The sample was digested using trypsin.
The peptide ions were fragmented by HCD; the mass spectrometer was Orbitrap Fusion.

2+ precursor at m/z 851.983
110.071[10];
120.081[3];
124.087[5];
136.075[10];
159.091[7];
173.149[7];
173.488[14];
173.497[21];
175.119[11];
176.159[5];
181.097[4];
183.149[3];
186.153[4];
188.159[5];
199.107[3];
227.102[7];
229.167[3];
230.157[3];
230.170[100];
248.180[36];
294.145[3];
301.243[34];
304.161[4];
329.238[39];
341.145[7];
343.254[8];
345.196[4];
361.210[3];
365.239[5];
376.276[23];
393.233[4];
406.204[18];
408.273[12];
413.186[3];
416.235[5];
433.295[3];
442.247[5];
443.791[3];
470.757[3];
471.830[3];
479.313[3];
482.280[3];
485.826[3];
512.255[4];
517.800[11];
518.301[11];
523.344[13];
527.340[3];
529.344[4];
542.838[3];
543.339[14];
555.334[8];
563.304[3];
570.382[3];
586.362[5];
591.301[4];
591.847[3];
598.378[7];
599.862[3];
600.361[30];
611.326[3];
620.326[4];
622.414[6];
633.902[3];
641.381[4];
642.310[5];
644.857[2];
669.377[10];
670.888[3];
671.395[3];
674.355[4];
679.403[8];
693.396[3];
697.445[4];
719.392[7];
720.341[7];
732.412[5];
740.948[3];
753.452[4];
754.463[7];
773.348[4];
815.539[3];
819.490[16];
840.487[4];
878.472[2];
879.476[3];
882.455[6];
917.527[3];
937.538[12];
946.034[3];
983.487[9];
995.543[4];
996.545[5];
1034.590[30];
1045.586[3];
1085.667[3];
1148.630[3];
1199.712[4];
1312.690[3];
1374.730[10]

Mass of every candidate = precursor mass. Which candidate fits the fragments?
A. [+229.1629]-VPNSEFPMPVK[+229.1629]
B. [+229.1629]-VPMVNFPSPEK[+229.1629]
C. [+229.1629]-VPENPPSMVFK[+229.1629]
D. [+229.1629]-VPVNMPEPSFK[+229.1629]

Best fit: C
Matching b and y ions: 3 for A, 4 for B, 13 for C and 5 for D.

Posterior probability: 99%
Fragment matches: immonium F 120.081, intact tag 230.170, a1 301.243, b1 329.238, int(PEN) 341.145, y1 376.276, int(PPSM) 413.186, int(PPSMV) 512.255, y7^2 517.800, y7^2 isotope 518.301, y2 523.344, a3 527.340, b3 555.334, y3 622.414, a4 641.381, b4 669.377, y4 753.452, y5 840.487, y6 937.538, y7 1034.590, y8 1148.630, y10 1374.730